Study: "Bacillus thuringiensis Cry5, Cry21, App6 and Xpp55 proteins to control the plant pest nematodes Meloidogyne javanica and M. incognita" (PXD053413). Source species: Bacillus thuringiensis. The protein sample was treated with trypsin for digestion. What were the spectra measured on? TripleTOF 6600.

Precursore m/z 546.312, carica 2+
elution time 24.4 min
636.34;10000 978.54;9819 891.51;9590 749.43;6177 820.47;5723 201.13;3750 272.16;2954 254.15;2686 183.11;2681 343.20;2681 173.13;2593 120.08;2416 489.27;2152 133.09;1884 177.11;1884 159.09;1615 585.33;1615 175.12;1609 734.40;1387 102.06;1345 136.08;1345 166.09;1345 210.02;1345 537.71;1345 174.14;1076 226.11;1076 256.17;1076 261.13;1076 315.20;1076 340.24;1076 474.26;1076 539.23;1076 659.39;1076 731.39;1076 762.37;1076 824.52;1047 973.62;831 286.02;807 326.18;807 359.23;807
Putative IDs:
  ISAALFNSLR 0.99
Modifications: none
Theoretical neutral mass: 1090.6135 Da
Backbone bonds with an ion: 7 of 9
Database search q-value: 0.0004
Neutral mass: 1090.609 Da
Order not shown by the fragments: N7-L9
Peaks accounted for:
- y1, 175.12
- y4, 489.27
- y5, 636.34
- y6, 749.43
- y7, 820.47
- y8, 891.51
- y9, 978.54
- b3, 272.16
- b4, 343.20
- b2-H2O, 183.11
- b3-H2O, 254.15
- a2, 173.13
- a4, 315.20
- Imm-F, 120.08